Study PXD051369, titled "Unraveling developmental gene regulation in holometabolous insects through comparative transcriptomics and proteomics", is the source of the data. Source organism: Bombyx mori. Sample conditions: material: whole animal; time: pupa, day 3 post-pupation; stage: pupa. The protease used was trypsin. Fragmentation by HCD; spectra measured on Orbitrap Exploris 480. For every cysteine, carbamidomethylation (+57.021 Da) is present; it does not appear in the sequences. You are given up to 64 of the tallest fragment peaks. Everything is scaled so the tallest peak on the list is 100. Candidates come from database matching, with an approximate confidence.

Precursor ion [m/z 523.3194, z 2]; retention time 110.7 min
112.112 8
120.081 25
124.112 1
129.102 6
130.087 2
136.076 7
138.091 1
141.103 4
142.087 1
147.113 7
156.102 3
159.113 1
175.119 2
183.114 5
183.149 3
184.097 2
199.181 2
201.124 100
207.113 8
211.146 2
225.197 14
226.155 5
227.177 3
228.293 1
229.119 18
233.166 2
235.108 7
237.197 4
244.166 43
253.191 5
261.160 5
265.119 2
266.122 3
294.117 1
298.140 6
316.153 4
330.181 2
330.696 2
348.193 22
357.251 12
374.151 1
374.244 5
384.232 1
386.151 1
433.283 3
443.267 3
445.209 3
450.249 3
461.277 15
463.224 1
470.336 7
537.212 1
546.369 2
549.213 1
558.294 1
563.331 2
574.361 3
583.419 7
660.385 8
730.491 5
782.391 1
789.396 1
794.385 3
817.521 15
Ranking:
  DLSFIILPK (confident)
Mods: none
Molecular formula: C51H84N10O13
Mass error: +2.2 ppm
Residues the ladder does not order: D1-L2
Peak assignments: 201.124 is a2 | 244.166 is y2 | 120.081 is imm(F) | 348.193 is internal LSF | 229.119 is b2 | 461.277 is internal LSFI | 817.521 is y7 | 357.251 is y3 | 207.113 is internal SF-CO | 583.419 is y5 | 470.336 is y4 | 235.108 is internal SF | 147.113 is y1 | 298.140 is b3-H2O | 129.102 is y1-H2O | 730.491 is y6 | 226.155 is y2-H2O | 261.160 is internal FI | 374.244 is internal FII | 316.153 is b3 | 227.177 is internal II | 445.209 is b4-H2O | 183.149 is internal LP-CO | 330.181 is internal LSF-H2O | 130.087 is y1-NH3 | 233.166 is internal FI-CO | 211.146 is internal LP | 199.181 is internal II-CO | 463.224 is b4 | 558.294 is b5-H2O